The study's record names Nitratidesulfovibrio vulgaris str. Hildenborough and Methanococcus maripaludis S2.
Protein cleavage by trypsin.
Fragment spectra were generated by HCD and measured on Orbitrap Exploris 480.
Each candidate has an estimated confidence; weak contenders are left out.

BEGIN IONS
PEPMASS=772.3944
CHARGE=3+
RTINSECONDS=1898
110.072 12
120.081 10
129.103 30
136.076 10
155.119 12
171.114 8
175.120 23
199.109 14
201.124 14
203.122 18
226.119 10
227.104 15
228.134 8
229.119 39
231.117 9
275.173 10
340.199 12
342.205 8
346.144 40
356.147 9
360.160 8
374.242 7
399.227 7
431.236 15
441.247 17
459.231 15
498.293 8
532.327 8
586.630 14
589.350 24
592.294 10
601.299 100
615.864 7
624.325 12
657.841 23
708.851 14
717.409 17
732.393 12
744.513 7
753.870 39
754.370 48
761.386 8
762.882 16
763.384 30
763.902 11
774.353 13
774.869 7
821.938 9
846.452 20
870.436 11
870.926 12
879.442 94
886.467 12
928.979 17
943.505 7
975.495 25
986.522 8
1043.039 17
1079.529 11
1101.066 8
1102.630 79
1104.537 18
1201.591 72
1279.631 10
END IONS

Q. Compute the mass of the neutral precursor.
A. It comes to 2314.161 Da, via (m/z − 1.00728) × 3.

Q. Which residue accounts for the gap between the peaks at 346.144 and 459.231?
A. Observed difference: 113.087. Matching residue: leucine or isoleucine (L/I). Residue mass: 113.084.

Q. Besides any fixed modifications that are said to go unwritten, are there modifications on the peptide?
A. Modifications to report: none.

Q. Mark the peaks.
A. 175.120 y1+ | 624.325 y5+ | 761.386 y6+ | 1079.529 y9+ | 1279.631 y11+ | 708.851 y12++ | 879.442 y15++ | 928.979 y16++ | 1043.039 y18++ | 231.117 b2+ | 346.144 b3+ | 459.231 b4+ | 870.436 y15-H2O++ | 870.926 y15-NH3++ | 203.122 a2+ | 431.236 a4+ | 360.160 internal MDI | 110.072 immonium H | 120.081 immonium F

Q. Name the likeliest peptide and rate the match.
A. VMDIVPLMHSLGNFHHSQPR (99%)

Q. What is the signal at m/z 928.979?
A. The m/z 928.979 peak is y16++, meaning the last 16 residues (VPLMHSLGNFHHSQPR), charge 2+.